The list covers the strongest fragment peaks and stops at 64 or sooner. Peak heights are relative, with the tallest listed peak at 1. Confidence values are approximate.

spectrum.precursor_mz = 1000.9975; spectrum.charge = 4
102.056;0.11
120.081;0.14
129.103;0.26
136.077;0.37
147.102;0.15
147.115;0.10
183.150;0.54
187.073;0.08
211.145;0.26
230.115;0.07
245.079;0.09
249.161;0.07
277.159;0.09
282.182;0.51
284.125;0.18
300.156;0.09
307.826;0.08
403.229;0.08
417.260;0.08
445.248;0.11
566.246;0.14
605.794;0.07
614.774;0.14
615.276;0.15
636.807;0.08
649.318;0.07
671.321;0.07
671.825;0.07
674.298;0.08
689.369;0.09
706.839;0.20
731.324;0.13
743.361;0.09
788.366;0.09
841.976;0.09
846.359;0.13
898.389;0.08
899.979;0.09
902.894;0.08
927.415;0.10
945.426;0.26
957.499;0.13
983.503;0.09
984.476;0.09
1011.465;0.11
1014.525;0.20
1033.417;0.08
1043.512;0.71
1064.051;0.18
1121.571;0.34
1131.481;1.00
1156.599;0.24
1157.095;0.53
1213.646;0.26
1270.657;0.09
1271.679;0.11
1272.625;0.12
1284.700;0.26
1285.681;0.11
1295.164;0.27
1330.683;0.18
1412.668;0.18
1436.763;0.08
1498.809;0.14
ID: DEGSKDVDVGEPIAYIADVDDDLATIKLPQEANTANAK [near certain]
Theoretical neutral mass: 3999.9437 Da
Precursor neutral mass: 3999.961 Da
Order not shown by the fragments: D1-E2, G3-V7, G10-E11, L23-A24, T25-I26, P29-E31, A32-T34, A35-A37
Identified fragments:
ion	m/z
imm E	102.056
y1-H2O	129.103
imm Y	136.077
y1	147.115
int. PI-CO	183.150
int. EG	187.073
int. PI	211.145
b2	245.079
int. PIA	282.182
int. GEP	284.125
int. IAD	300.156
y4	403.229
int. PIAY	445.248
b11++	566.246
b12++	614.774
b12++ M+1	615.276
b13++	671.321
b13++ M+1	671.825
y7	689.369
b14++	706.839
b7	731.324
b15++	788.366
y16++	841.976
b8	846.359
b9-H2O	927.415
b9	945.426
y27+++	957.499
y19++	1014.525
y10	1043.512
y20++	1064.051
y21++	1121.571
b11	1131.481
y11	1156.599
y22++	1157.095
y23++	1213.646
y12	1284.700
y24++	1295.164
y25++	1330.683
b14	1412.668
y14	1498.809

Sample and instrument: Sampled organism(s): Saccharomyces cerevisiae. Conditions of this sample: material: mitochondria; genotype: fmp40 deletion; method: Orbitrap Exploris 480, DDA positive mode. Proteins were cut into peptides with trypsin. Fragmentation mode: HCD.